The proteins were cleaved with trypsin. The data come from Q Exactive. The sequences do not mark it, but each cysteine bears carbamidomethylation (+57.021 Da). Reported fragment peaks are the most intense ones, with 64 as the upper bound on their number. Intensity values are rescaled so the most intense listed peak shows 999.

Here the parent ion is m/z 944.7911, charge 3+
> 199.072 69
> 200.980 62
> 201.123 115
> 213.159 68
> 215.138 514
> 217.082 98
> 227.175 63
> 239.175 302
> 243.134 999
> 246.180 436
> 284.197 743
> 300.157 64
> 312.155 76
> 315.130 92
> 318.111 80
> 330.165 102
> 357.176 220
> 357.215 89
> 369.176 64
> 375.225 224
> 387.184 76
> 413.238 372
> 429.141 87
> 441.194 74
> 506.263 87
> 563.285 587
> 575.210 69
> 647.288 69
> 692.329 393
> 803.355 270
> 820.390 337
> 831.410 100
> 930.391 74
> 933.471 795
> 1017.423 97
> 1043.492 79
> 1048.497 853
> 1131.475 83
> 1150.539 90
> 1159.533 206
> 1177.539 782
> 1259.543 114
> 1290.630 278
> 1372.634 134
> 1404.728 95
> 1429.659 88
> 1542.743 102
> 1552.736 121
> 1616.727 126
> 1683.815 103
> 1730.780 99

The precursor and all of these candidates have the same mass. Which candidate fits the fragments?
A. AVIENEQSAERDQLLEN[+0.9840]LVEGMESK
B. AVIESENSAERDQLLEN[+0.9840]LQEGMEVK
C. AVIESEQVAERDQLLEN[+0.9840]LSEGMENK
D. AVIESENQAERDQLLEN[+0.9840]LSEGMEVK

Select B (AVIESENSAERDQLLEN[+0.9840]LQEGMEVK). Matches (b and y ions) = 2 for A, 14 for B, 2 for C and 7 for D.

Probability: 99%
Explained peaks:
ion	m/z
int(ES-H2O)	199.072
int(VI)	213.159
int(IE-CO)	215.138
int(ES)	217.082
int(LL)	227.175
int(IE)	243.134
y(2)	246.180
b(3)	284.197
int(IES-H2O)	312.155
int(QEG)	315.130
int(EGM)	318.111
int(IES)	330.165
int(DQL)	357.176
y(3)-H2O	357.215
y(3)	375.225
b(4)	413.238
y(4)	506.263
y(5)	563.285
y(6)	692.329
y(7)-NH3	803.355
y(7)	820.390
y(8)	933.471
y(9)	1048.497
y(10)-H2O	1159.533
y(10)	1177.539
y(11)	1290.630
y(24)-NH3^2	1372.634
b(13)	1429.659
b(14)	1542.743